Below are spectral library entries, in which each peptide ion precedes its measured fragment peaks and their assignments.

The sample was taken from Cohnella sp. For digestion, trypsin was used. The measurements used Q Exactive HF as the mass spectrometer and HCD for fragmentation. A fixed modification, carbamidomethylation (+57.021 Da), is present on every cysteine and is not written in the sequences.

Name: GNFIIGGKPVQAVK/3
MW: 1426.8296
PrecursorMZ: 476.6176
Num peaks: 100
101.072 110 imm Q
102.056 210
110.061 366
110.072 228
112.076 80
114.092 99
115.022 59
116.071 60
120.081 930 imm F
126.056 65
127.051 162
128.071 84
128.108 154
129.103 813 y1-H2O
129.113 69
130.087 179 y1-NH3
134.994 145
136.076 200
144.066 80
147.113 351 y1
155.046 157 b2-NH3
155.081 77
155.118 80
157.098 62
160.044 123
169.098 57
169.135 57
171.114 77
172.072 291 b2
173.129 81
175.120 470
176.022 82
176.108 117
178.054 999
178.071 70
185.166 201
186.125 151
187.125 76
187.145 65
197.129 80
199.181 101
201.124 138
210.026 289
211.110 63
212.105 56
213.162 82
215.118 88
215.139 58
216.729 156
219.114 80
221.129 246
231.115 111
233.166 112
240.138 57
243.147 108 int GGK
244.167 72
246.182 91 y2
249.124 85
255.146 86
261.161 151
262.120 60
262.153 63
266.016 214
266.151 58
272.172 112
274.120 158
274.189 71
288.203 78
298.059 96
303.500 180
303.542 66
305.163 63
308.688 58
319.142 160 b3
343.199 137
387.204 332
442.272 320 y9++
458.256 61
459.239 216
467.263 90
467.769 111
468.268 190
470.263 104
472.289 207
498.815 435 y10++
555.356 155 y11++
556.284 57
571.356 62
616.369 121
628.893 147 y12++
638.340 126
641.402 356 y6
661.097 60
672.393 65
703.397 255
740.365 111
751.439 99
804.452 62
842.513 271
883.541 195 y9
Probability: 99%

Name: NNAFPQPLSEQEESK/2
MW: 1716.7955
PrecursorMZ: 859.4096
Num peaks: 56
101.071 47 imm Q
102.056 56 imm E
114.055 32
120.081 58 imm F
125.072 33
129.102 71 y1-H2O
130.087 31 y1-NH3
136.076 71
143.082 41
144.066 45
147.113 58 y1
160.043 67
167.083 43
169.098 40
175.120 87
176.020 51
178.054 213
210.026 265
212.043 37
212.067 49 b2-NH3
216.792 111
226.120 117 int PQ
229.094 549 b2
272.135 44 a3
283.106 44 b3-NH3
300.131 999 b3
303.493 55
303.535 108
361.090 37
402.180 42
409.245 45
430.173 38 b4-NH3
447.201 119 b4
614.284 54
636.311 104 y11++
664.398 40
685.363 37
695.334 39
709.846 85 y12++
712.339 36
713.359 48
749.338 50 y6
809.377 40
836.367 89 y7
841.435 117
841.896 46
849.887 114
910.423 54
937.439 44
1014.483 90
1046.502 386 y9
1058.458 39
1129.567 53
1271.611 807 y11
1418.677 79 y12
1490.722 48
Probability: 99%